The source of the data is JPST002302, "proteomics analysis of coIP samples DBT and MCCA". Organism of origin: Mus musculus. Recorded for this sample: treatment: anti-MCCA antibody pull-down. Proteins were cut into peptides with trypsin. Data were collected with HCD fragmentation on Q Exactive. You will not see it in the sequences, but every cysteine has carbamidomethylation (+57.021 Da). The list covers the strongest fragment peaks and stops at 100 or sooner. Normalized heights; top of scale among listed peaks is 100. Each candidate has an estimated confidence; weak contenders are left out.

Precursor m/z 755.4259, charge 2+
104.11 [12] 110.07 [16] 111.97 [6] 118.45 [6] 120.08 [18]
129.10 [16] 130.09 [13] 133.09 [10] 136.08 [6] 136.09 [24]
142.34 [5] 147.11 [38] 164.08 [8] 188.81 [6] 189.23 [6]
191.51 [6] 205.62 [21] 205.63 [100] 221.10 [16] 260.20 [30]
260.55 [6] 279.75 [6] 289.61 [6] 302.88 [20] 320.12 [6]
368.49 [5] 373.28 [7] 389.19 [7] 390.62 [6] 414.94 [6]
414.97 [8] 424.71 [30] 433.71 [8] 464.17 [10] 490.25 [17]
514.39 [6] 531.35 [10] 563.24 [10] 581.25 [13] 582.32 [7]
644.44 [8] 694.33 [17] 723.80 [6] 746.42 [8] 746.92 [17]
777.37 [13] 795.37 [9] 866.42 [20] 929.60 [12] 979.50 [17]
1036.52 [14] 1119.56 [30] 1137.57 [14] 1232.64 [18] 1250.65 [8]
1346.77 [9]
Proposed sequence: [Delta:H(2)C(2)]-HGCTVLTALGTILK
Match probability: 65%
Other candidates: nothing close
Interpreted peaks: [(110.07, "imm H"), (129.10, "y1-H2O"), (130.09, "y1-NH3"), (136.09, "a1"), (147.11, "y1"), (164.08, "b1"), (221.10, "b2"), (260.20, "y2"), (373.28, "y3"), (389.19, "b7-H2O++"), (424.71, "b8-H2O++"), (433.71, "b8++"), (464.17, "b4-H2O"), (490.25, "b9++"), (531.35, "y5"), (563.24, "b5-H2O"), (581.25, "b5"), (644.44, "y6"), (694.33, "b6"), (746.42, "p-H2O++"), (777.37, "b7-H2O"), (795.37, "b7"), (866.42, "b8"), (929.60, "y9"), (979.50, "b9"), (1036.52, "b10"), (1119.56, "b11-H2O"), (1137.57, "b11"), (1232.64, "b12-H2O"), (1250.65, "b12"), (1346.77, "y13")]